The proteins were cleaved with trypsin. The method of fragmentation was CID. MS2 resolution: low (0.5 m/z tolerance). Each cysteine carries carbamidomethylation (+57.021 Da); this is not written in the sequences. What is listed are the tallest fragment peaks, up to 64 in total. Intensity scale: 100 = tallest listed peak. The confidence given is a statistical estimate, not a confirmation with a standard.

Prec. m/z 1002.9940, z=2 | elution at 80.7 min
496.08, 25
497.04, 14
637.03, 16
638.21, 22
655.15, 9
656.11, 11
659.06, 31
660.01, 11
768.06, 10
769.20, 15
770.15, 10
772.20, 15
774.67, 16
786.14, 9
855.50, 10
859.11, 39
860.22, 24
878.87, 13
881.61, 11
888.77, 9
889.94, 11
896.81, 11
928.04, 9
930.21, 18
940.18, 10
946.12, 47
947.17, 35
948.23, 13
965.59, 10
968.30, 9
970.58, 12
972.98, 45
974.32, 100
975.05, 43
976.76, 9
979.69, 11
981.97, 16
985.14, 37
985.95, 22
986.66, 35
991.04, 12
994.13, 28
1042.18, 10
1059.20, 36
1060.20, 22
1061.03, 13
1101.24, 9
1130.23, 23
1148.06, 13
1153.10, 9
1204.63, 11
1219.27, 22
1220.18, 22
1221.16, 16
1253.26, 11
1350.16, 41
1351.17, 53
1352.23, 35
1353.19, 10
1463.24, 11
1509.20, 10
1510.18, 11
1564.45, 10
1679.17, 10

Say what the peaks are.
y(8) or b(9) 946.12
y(11) 1350.16
y(7) 859.11
y(9) 1059.20
y(5) 659.06
y(4) 496.08
y(7) M+1 860.22
y(9) M+1 1060.20
y(10) 1219.27
b(7)-H2O 637.03
b(8)-NH3 769.20
y(6) 772.20
y(5) M+1 660.01
y(13) 1564.45
b(10)-NH3 or y(9)-NH3 1042.18
b(8)-H2O 768.06
b(8) 786.14
b(7) 655.15

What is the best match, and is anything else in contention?
* AAAINTIMCLSSLYDYAK, almost certain, 99%